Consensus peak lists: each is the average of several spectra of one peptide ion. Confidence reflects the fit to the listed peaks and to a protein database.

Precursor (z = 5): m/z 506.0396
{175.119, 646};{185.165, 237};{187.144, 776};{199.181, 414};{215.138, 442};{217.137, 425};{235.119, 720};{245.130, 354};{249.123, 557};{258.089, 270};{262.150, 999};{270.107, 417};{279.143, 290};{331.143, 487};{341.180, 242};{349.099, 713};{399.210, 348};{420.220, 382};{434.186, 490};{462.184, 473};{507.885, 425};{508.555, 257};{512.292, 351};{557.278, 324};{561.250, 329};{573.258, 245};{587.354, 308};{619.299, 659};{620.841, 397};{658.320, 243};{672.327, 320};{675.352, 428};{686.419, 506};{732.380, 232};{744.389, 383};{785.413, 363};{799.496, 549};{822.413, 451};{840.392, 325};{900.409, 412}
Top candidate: MC[Carbamidomethyl]GLVMLLPHGYEGQGPEHSSAR (highly likely)
Intensity explained: 26%
Bond coverage: 7 of 22
From protein: 2-oxoglutarate dehydrogenase E1 component (sucA, P0AFG3)
Taxon: Escherichia coli
Order not shown by the fragments: M1-G3, M6-Q15, G16-E18, S20-A22
Assigned peaks: 349.099 [b3], 175.119 [y1], 434.186 [a4], 331.143 [int C[Carbamidomethyl]GL], 462.184 [b4], 420.220 [y4], 561.250 [b5], 840.392 [y8], 557.278 [y5], 279.143 [y5++]

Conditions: Sample organism: Escherichia coli. Fragmentation was done with HCD.